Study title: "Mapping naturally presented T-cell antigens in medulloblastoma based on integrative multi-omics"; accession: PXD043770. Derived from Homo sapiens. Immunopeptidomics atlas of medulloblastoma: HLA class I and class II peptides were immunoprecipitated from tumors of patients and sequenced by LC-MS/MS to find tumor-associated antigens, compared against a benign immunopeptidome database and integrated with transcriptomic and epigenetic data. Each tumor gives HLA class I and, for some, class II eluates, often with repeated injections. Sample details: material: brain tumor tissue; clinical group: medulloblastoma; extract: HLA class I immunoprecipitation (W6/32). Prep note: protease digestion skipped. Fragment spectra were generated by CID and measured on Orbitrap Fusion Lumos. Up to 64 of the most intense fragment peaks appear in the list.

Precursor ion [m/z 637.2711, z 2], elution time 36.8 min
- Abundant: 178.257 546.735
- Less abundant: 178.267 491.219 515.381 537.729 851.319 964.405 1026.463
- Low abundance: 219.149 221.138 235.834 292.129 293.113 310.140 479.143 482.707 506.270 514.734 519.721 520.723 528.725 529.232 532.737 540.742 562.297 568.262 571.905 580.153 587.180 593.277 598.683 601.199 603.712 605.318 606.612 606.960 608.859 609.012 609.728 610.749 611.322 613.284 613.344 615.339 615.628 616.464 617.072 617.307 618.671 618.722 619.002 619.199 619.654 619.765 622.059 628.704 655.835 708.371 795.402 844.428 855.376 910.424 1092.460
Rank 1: SEM[Oxidation]DSERLQY
ID confidence: confident
Mods: oxidation on M3
Error: -1.2 ppm
Cleavages seen: 7 of 9
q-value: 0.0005
Marked peaks:
ion	m/z
b9^2	546.735
b9-H2O^2	537.729
b8	964.405
b7	851.319
y8^2	529.232
b8^2	482.707
y2-H2O	292.129
y7	910.424
b9	1092.460
y8-NH3^2	520.723
y2	310.140
y6	795.402
y5	708.371
b4	479.143
y2-NH3	293.113
y4-NH3	562.297